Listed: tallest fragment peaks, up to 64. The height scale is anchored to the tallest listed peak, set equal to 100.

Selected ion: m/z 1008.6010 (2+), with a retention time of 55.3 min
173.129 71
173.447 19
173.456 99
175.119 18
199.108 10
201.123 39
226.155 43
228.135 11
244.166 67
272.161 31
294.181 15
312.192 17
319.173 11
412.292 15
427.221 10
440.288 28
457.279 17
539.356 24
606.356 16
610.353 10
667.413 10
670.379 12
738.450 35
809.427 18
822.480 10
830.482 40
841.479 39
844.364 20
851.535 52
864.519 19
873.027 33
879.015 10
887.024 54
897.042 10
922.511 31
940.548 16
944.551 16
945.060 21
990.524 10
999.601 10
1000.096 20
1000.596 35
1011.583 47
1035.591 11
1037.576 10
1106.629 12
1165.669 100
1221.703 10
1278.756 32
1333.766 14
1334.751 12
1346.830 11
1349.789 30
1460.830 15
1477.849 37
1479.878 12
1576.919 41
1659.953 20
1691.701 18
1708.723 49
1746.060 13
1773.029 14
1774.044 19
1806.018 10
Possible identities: {"KPTIVQAIPNRKPSEIPK": "very high"}
Elemental formula: C91H158N26O25 | Precursor mass error: -0.8 ppm | Intensity explained: 54% | Source protein: Autotransporter beta-domain protein (HMPREF0397_1283, D5RDJ8) | Residues: 1877-1894 | Species: Fusobacterium nucleatum | Residues the ladder does not order: T3-I4, P9-K12, P13-E15, P17-K18
Fragment annotation:
173.129 71 ?
173.447 19 ?
173.456 99 ?
175.119 18 ?
199.108 10 int(PT)
201.123 39 ?
226.155 43 b2
228.135 11 int(VQ)
244.166 67 y2
272.161 31 ?
294.181 15 int(PTI-H2O)
312.192 17 int(PTI)
319.173 11 ?
412.292 15 a4
427.221 10 int(PSEI)
440.288 28 b4
457.279 17 ?
539.356 24 b5
606.356 16 ?
610.353 10 int(PTIVQA)
667.413 10 b6
670.379 12 y6
738.450 35 b7
809.427 18 ?
822.480 10 ?
830.482 40 b15++
841.479 39 ?
844.364 20 ?
851.535 52 b8
864.519 19 ?
873.027 33 ?
879.015 10 ?
887.024 54 b16++
897.042 10 ?
922.511 31 ?
940.548 16 ?
944.551 16 y17++
945.060 21 y17++ M+1
990.524 10 ?
999.601 10 precursor-H2O++
1000.096 20 precursor-NH3++
1000.596 35 precursor-NH3++ M+1
1011.583 47 ?
1035.591 11 ?
1037.576 10 ?
1106.629 12 ?
1165.669 100 y10
1221.703 10 ?
1278.756 32 y11
1333.766 14 ?
1334.751 12 ?
1346.830 11 b12
1349.789 30 y12
1460.830 15 y13-NH3
1477.849 37 y13
1479.878 12 ?
1576.919 41 y14
1659.953 20 b15
1691.701 18 ?
1708.723 49 ?
1746.060 13 ?
1773.029 14 b16
1774.044 19 b16 M+1
1806.018 10 ?

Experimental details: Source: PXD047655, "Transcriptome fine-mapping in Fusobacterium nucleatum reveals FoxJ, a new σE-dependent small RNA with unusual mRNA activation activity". The sample material stems from Fusobacterium nucleatum subsp. nucleatum ATCC 23726. Sample details: strain: ATCC 23726; material: cells; genome: NZ_CP028109.1. Enzyme used for proteolysis: trypsin. Data were collected with HCD fragmentation on Orbitrap Fusion.